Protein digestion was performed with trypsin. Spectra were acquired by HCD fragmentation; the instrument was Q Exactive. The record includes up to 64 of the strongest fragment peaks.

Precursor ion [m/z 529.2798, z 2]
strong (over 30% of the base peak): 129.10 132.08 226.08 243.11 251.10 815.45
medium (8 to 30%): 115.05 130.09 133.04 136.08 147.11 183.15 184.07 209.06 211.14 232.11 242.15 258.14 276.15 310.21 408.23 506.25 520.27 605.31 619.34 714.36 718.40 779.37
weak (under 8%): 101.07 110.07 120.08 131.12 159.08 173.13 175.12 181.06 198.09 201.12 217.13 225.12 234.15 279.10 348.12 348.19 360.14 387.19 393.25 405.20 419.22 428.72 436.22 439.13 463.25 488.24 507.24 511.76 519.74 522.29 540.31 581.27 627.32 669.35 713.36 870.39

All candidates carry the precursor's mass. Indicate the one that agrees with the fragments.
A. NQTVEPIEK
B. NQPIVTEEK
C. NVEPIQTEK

Chosen: B (NQPIVTEEK). In terms of matched b and y ions, the counts are 5 for A, 9 for B and 2 for C.

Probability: 99%
Peak labels: y7 (815.45), b2-NH3 (226.08), b2 (243.11), y1-H2O (129.10), y5 (605.31), y4 (506.25), y1 (147.11), y7^2 (408.23), prec-H2O^2 (520.27), int. PI-CO (183.15), int. PI (211.14), y1-NH3 (130.09), y6 (718.40), y2 (276.15), int. PIV (310.21), y2-H2O (258.14), y8-H2O^2 (463.25), y3 (405.20), y3-H2O (387.19), int. VT-CO (173.13), int. VT (201.12), immonium Q (101.07), int. TEE (360.14)